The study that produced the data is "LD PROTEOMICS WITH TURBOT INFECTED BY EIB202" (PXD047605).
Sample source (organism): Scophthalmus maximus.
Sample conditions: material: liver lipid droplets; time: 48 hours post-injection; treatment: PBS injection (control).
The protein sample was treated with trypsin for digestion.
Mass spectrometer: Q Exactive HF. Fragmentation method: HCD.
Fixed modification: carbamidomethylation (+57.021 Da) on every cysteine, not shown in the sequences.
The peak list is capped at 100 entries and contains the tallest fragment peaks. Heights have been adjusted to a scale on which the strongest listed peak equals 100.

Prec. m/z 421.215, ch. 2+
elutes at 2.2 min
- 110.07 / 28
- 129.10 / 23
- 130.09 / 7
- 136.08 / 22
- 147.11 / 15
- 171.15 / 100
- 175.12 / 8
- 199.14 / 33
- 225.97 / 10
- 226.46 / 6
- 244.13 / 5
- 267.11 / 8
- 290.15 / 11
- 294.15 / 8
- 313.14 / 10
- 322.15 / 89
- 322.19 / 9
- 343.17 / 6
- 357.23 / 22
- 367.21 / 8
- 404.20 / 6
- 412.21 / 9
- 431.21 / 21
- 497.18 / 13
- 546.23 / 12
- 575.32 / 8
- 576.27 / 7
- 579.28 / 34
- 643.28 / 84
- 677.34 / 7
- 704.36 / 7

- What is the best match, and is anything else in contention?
  VVPDHM[Oxidation]K 99%

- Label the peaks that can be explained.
  immonium H = 110.07 | y1-18 = 129.10 | y1-17 = 130.09 | y1 = 147.11 | a2 = 171.15 | b2 = 199.14 | y5-64(2+) = 290.15 | y2 = 294.15 | y5-18(2+) = 313.14 | y5(2+) = 322.15 | y3-64 = 367.21 | precursor-18(2+) = 412.21 | y3 = 431.21 | int. PDHM[Oxidation] = 497.18 | y4 = 546.23 | y5 = 643.28

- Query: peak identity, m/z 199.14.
  m/z 199.14 = b2; the first 2 residues (VV), charge 1+.

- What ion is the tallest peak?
  The peak at m/z 171.15 comes from a2, that is, the first 2 residues (VV), charge 1+, minus CO.

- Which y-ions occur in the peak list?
  y1, y2, y3, y4 and y5.